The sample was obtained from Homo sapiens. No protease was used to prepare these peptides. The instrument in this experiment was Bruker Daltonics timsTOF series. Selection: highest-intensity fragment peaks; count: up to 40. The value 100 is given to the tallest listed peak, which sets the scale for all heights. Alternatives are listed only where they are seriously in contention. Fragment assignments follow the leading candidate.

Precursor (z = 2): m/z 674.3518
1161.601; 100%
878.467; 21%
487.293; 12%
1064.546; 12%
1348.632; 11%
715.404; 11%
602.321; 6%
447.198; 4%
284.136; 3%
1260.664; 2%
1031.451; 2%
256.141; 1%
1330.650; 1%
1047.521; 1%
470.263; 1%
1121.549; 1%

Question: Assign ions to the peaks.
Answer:
y4: 487.293
y5: 602.321
y6: 715.404
y7: 878.467
y8: 1064.546
y9: 1161.601
y10: 1260.664
y8-NH3: 1047.521
int. PW-CO: 256.141
int. PW: 284.136
int. PWY: 447.198

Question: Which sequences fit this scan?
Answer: SVPWYIDPSKR 99%

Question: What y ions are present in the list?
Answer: y4, y5, y6, y7, y8, y9 and y10.

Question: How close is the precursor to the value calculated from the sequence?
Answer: -6.8 ppm, based on a calculated m/z of 674.3564.

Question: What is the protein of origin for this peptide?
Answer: Pre-mRNA-splicing factor SLU7 (SLU7, O95391), residues 69 to 79.